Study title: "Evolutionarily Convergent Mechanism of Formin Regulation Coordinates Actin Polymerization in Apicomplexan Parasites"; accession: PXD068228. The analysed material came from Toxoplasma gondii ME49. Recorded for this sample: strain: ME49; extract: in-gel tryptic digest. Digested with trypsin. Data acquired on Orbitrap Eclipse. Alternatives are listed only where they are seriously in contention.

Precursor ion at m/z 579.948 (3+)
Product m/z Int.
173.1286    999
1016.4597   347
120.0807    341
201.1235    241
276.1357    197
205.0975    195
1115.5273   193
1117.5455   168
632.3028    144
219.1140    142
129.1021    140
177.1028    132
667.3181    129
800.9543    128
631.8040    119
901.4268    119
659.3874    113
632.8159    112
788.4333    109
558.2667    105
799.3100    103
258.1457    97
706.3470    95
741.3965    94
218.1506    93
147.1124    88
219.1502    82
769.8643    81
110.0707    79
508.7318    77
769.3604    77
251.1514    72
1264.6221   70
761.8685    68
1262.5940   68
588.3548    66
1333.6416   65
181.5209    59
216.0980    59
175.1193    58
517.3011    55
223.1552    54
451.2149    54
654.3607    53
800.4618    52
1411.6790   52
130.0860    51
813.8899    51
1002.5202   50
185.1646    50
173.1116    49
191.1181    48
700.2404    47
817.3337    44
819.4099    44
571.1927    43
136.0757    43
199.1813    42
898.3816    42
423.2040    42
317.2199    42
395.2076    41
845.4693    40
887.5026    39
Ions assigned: a2 = 173.13 | y9 = 1016.46 | immonium F = 120.08 | b2 = 201.12 | internal-GFA = 276.14 | internal-GF = 205.10 | y10 = 1115.53 | y11++ isotope = 632.30 | internal-FA = 219.11 | y1-H2O = 129.10 | internal-GF-CO = 177.10 | y12++ = 667.32 | y11++ = 631.80 | y8 = 901.43 | y10++ = 558.27 | b3 = 258.15 | y7 = 741.40 | y2 = 218.15 | y1 = 147.11 | y14++ isotope = 769.86 | immonium H = 110.07 | y9++ = 508.73 | y14++ = 769.36 | y11 = 1262.59 | y12 = 1333.64 | y5 = 517.30 | y8++ = 451.21 | y6 = 654.36 | y1-NH3 = 130.09 | internal-FA-CO = 191.12 | b8-H2O = 819.41 | internal-GFAF = 423.20 | y3 = 317.22
Candidates: {"SLGFAFVDC[Carbamidomethyl]SHAEVAK": 0.99}
Modifications: carbamidomethylation on C9 | Formula: C77H116N20O24S | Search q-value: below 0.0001 | Source protein: RNA recognition motif-containing protein (TGME49_218600, S8G8S2) | Location: 494-509 | Measured neutral mass: 1736.822 Da | Order not shown by the fragments: S1-L2, A12-E13
Further peaks fit a co-eluting peptide: ISQFFDDVEAGKIDR/3 at m/z 580.62, with y1 = 175.12 | y6 = 659.39 | y7 = 788.43 | y8 = 887.50 | y11 = 1264.62